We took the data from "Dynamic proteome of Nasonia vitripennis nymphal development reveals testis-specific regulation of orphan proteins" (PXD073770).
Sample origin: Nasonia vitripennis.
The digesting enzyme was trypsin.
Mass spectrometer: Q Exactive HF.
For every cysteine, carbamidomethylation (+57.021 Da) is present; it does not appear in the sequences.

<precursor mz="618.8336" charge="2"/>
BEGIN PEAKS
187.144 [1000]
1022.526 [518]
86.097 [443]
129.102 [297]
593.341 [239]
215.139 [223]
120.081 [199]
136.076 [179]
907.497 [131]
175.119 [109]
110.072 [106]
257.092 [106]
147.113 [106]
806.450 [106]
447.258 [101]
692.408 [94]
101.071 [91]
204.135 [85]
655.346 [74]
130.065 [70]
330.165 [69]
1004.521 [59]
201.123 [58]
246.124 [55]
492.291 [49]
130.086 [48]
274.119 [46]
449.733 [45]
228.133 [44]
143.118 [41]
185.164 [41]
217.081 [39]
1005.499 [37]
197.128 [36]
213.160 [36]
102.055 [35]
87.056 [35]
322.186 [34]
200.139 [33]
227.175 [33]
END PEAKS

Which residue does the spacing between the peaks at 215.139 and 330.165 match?
The gap amounts to 115.026; the matching residue is aspartate (D) at residue mass 115.027.

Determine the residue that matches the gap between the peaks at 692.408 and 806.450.
The residue matching the gap of 114.042 is asparagine (N), residue mass 114.043.

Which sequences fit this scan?
TIDTNVTAVFR - 0.99

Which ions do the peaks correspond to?
187.144: a2; 1022.526: y9; 86.097: imm(L/I); 593.341: y5; 215.139: b2; 120.081: imm(F); 907.497: y8; 175.119: y1; 806.450: y7; 692.408: y6; 330.165: b3; 1004.521: y9-H2O; 201.123: internal VT; 492.291: y4; 217.081: internal DT; 1005.499: y9-NH3; 197.128: b2-H2O; 87.056: imm(N); 322.186: y2

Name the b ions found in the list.
b2 and b3.

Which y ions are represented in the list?
y1, y2, y4, y5, y6, y7, y8 and y9.

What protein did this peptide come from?
15-hydroxyprostaglandin dehydrogenase [NAD(+)]-like (A0A7M7G6X8), residues 171 to 181.

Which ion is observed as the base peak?
The signal at m/z 187.144 corresponds to a2, namely the first 2 residues (TI), charge 1+, minus CO.